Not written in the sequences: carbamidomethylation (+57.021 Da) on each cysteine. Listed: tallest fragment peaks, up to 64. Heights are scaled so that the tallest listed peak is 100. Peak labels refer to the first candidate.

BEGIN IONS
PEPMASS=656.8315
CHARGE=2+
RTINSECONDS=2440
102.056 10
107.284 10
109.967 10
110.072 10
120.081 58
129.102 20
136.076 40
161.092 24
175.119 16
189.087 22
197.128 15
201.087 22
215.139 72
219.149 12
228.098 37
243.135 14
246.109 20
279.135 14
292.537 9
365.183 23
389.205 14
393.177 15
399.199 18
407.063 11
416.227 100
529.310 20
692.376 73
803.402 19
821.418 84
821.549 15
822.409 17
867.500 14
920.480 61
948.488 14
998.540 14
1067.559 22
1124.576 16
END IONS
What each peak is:
102.056	imm E
120.081	imm F
136.076	imm Y
161.092	a2
175.119	y1
189.087	b2
228.098	b3-H2O
246.109	b3
365.183	a4
393.177	b4
399.199	y4-NH3
416.227	y4
529.310	y5
692.376	y6
803.402	y7-H2O
821.418	y7
920.480	y8
1067.559	y9
1124.576	y10
First choice: TSGFVEYIPSGR (99%)
Elemental formula: C59H89N15O19
Precursor mass error: +1.9 ppm
Intensity explained: 69%
Backbone bonds with an ion: 8 of 11
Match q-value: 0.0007
Observed mass: 1311.648 Da
Order not shown by the fragments: T1-S2, P9-G11

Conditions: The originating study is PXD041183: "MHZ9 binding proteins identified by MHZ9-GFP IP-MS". Taxon: Oryza sativa. Conditions of this sample: material: etiolated seedlings; treatment: ethylene; dose: 10 μL/L; time: 8 h ethylene, 2-day-old seedlings; extract: GFP-Trap immunoprecipitation. The protease here was trypsin. The data come from Q Exactive.